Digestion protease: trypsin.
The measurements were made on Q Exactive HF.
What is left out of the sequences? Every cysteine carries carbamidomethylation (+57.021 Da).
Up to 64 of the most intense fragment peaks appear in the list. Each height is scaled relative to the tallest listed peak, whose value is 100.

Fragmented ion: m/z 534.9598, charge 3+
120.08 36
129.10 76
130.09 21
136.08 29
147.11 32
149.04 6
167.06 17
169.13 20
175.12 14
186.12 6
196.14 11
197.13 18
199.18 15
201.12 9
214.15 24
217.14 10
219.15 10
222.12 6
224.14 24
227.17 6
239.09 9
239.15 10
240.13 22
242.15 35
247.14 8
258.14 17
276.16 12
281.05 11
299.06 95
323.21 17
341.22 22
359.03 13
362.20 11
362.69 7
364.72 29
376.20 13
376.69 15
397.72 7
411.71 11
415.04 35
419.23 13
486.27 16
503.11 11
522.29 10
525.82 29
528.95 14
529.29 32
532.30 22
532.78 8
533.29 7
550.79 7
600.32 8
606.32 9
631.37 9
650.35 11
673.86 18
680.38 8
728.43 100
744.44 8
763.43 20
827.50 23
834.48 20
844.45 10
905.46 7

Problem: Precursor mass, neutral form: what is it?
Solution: Applying (m/z − 1.00728) × 3 yields 1601.858 Da.

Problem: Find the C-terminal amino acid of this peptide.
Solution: Lysine, symbol K.

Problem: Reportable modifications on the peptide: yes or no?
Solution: No, there is none to report.

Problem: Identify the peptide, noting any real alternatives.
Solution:
#1 QKFVEHALQFVEK (confidence 0.99)

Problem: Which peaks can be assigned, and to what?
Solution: b2-H2O++ at 120.08, y1-H2O at 129.10, y1-NH3 at 130.09, y1 at 147.11, b2-H2O at 239.15, b2-NH3 at 240.13, y2-H2O at 258.14, y2 at 276.16, b6-H2O++ at 376.20, b6-NH3++ at 376.69, b7-H2O++ at 411.71, y8++ at 486.27, y4 at 522.29, precursor-H2O+++ at 528.95, precursor-NH3+++ at 529.29, b9-NH3++ at 532.78, y9++ at 550.79, y10++ at 600.32, b10-NH3++ at 606.32, y5 at 650.35, y11++ at 673.86, y6 at 763.43, y7 at 834.48